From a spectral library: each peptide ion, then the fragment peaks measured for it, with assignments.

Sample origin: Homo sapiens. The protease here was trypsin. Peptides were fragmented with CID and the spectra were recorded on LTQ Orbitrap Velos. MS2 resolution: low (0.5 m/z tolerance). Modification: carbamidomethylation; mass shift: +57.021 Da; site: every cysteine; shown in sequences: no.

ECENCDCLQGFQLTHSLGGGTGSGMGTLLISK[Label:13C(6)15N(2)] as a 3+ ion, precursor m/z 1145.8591
1) 1114.2 / 999 <y23^2>
2) 1343.6 / 585 <y15>
3) 1115.2 / 521
4) 1314.9 / 353 <y26^2>
5) 1105.7 / 339
6) 1344.6 / 316 <y15 iso1>
7) 1372.5 / 295 <y27^2>
8) 927.5 / 287 <y9>
9) 1234.9 / 266 <y25^2>
10) 1003.7 / 261
11) 1509.5 / 235 <y29^2>
12) 675.1 / 224 <b5-H2O or y21^3>
13) 1071.6 / 209 <y11>
14) 1012.3 / 205 <y21^2>
15) 1510.3 / 203
16) 948.5 / 203
17) 1373.2 / 199
18) 1573.9 / 191 <y30^2>
19) 994.7 / 185
20) 1169.7 / 170
21) 790.2 / 169 <b6-H2O>
22) 1452.4 / 166 <y28^2>
23) 1086.7 / 165
24) 773.3 / 161
25) 1401.9 / 160
26) 891.5 / 160 <y19^2>
27) 1013.3 / 155
28) 1306.2 / 152
29) 1543.7 / 151 <y17>
30) 1063.4 / 145 <b8-H2O>
31) 972.5 / 141
32) 1072.6 / 140 <y11 iso1>
33) 1534.0 / 137
34) 1085.7 / 136 <y22^2>
35) 1111.7 / 133
36) 1389.6 / 133
37) 1456.7 / 131 <y16>
38) 1014.4 / 130
39) 1544.7 / 130 <y17 iso1>
40) 1194.8 / 126
Chance of being right: 0.99

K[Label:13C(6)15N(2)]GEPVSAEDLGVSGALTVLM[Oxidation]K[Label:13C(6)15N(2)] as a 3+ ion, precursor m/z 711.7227
1) 615.3 / 999 <y5>
2) 581.9 / 974
3) 856.5 / 907 <y8>
4) 943.5 / 832 <y9>
5) 595.8 / 725 <b12^2>
6) 810.6 / 710 <b17^2>
7) 514.2 / 641 <y4>
8) 639.5 / 634 <b13^2>
9) 728.4 / 570 <y6>
10) 851.1 / 501
11) 659.2 / 472
12) 1091.4 / 446 <b11>
13) 572.8 / 444
14) 990.0 / 438 <b20^2>
15) 801.9 / 432
16) 677.2 / 420 <b7>
17) 799.4 / 414 <y7>
18) 760.5 / 413
19) 811.4 / 377
20) 857.5 / 367
21) 944.5 / 357 <y9 iso1>
22) 668.6 / 333
23) 672.1 / 309
24) 1092.4 / 309 <b11 iso1>
25) 759.7 / 295 <b16^2>
26) 546.5 / 279 <b11^2>
27) 729.4 / 255 <y6 iso1>
28) 667.6 / 251 <b14^2>
29) 796.7 / 245
30) 925.5 / 245 <y9-H2O>
31) 861.6 / 231
32) 670.7 / 230
33) 616.3 / 227 <y5 iso1>
34) 676.5 / 223
35) 482.3 / 221
36) 664.3 / 220 <y13^2>
37) 991.0 / 215
38) 415.4 / 215 <y3>
39) 630.3 / 210 <b13-H2O^2>
40) 541.1 / 203
Chance of being right: 0.99

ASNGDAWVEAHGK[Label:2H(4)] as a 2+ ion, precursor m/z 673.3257
1) 830.5 / 999 <y7>
2) 644.3 / 990 <y6>
3) 545.3 / 655 <y5>
4) 645.3 / 648
5) 831.4 / 541 <y7 iso1>
6) 901.5 / 498 <y8>
7) 621.3 / 485
8) 643.6 / 444
9) 638.3 / 431 <y12^2>
10) 633.4 / 370
11) 902.5 / 354 <y8 iso1>
12) 594.0 / 342
13) 481.2 / 331
14) 546.2 / 330
15) 609.3 / 324
16) 1073.5 / 324 <y10>
17) 642.5 / 291
18) 639.3 / 283
19) 897.8 / 274
20) 416.3 / 269 <y4>
21) 611.3 / 261
22) 637.6 / 255
23) 646.4 / 246
24) 595.0 / 232
25) 640.3 / 231
26) 641.5 / 228
27) 626.3 / 227 <y6-H2O>
28) 567.0 / 225
29) 617.8 / 223
30) 597.5 / 223
31) 410.2 / 221
32) 848.4 / 218
33) 627.4 / 212
34) 634.5 / 211
35) 832.4 / 199
36) 581.3 / 198
37) 1016.4 / 195 <y9>
38) 1138.5 / 190 <b11>
39) 585.6 / 188
40) 528.3 / 186 <y5-NH3 or y10-H2O^2>
Chance of being right: 0.99

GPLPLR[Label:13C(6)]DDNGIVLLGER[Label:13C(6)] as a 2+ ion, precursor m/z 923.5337
1) 976.5 / 999 <y9>
2) 870.4 / 666 <b8>
3) 888.1 / 467
4) 547.3 / 376
5) 1091.5 / 273 <y10>
6) 1206.6 / 271 <y11>
7) 977.5 / 269 <y9 iso1>
8) 790.1 / 257 <y14^2>
9) 871.5 / 217 <b8 iso1>
10) 862.5 / 208 <y8>
11) 755.5 / 196 <b7>
12) 809.7 / 174
13) 959.6 / 173 <y9-NH3>
14) 1299.4 / 154
15) 733.4 / 151
16) 1505.6 / 147
17) 1154.6 / 141 <b11>
18) 1092.6 / 137 <y10 iso1>
19) 1665.8 / 132 <b16>
20) 1479.9 / 124 <b14>
21) 892.3 / 124
22) 772.6 / 123
23) 846.6 / 121 <y15^2>
24) 1253.6 / 121 <b12>
25) 1146.6 / 121
26) 1666.8 / 116 <b16 iso1>
27) 984.4 / 115 <b9>
28) 692.4 / 115 <y6>
29) 593.3 / 113 <y5>
30) 1366.6 / 109 <b13>
31) 869.4 / 107
32) 781.3 / 102
33) 1282.6 / 102
34) 893.3 / 98
35) 1561.9 / 98 <y14-NH3>
36) 640.5 / 96 <b6>
37) 798.5 / 96
38) 1254.7 / 96 <b12 iso1>
39) 844.6 / 95
40) 975.6 / 94
Chance of being right: 0.99